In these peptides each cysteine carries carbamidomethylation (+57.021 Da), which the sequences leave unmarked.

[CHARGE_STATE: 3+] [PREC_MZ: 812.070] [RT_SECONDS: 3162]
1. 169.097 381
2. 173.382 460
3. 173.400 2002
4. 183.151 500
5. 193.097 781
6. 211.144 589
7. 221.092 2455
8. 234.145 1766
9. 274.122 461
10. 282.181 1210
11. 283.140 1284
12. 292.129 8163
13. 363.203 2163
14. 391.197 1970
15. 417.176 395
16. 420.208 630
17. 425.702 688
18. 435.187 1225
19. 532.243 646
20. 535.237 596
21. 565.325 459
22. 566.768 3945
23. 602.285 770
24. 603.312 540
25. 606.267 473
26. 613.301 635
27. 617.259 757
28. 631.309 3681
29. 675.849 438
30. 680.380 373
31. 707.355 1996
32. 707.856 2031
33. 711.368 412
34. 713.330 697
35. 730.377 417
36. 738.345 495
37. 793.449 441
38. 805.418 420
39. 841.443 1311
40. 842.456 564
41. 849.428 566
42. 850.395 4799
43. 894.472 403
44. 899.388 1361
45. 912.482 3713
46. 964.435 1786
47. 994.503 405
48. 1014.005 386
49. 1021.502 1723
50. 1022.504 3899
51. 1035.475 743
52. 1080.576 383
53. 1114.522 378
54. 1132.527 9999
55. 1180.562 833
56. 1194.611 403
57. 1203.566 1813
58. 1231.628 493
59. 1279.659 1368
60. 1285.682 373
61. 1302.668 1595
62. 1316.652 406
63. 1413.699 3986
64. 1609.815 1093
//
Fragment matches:
* 234.15 = y2+
* 420.21 = y4+
* 535.24 = y5+
* 606.27 = y6+
* 850.40 = y8+
* 425.70 = y8++
* 964.44 = y9+
* 1035.48 = y10+
* 1132.53 = y11+
* 566.77 = y11++
* 1203.57 = y12+
* 602.29 = y12++
* 1316.65 = y13+
* 1413.70 = y14+
* 707.36 = y14++
* 1609.82 = y16+
* 805.42 = y16++
* 1022.50 = y20++
* 221.09 = b2+
* 292.13 = b3+
* 391.20 = b4+
* 738.35 = b7+
* 1021.50 = b10+
* 1231.63 = b12+
* 1302.67 = b13+
* 1114.52 = y11-H2O+
* 274.12 = b3-H2O+
* 193.10 = a2+
* 363.20 = a4+
* 169.10 = internal-AP
* 183.15 = internal-PL-CO
* 211.14 = internal-PL
* 282.18 = internal-PLA
* 283.14 = internal-PAN
* 435.19 = internal-PSYS
* 532.24 = internal-PSYSP
* 617.26 = internal-PFADAN[Deamidated]
* 631.31 = internal-PSYSPV
* 707.86 = y14++ M+1
Putative IDs: {"GYAVPSYSPVPLAPANPFADAN[Deamidated]SK": "98%"}
Matched intensity: 79%
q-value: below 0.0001
Protein's organism: Ferrimicrobium acidiphilum
Observed mass: 2433.188 Da

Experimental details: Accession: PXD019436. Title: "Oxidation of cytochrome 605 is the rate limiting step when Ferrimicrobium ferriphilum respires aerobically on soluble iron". Sample from Ferrimicrobium acidiphilum DSM 19497. Experimental condition: run type: fraction series; strain: DSM 19497; material: cells; fraction: basic reverse phase fraction 12. Enzymatic digestion was performed using trypsin. Instrument: Orbitrap Fusion; fragmentation: HCD.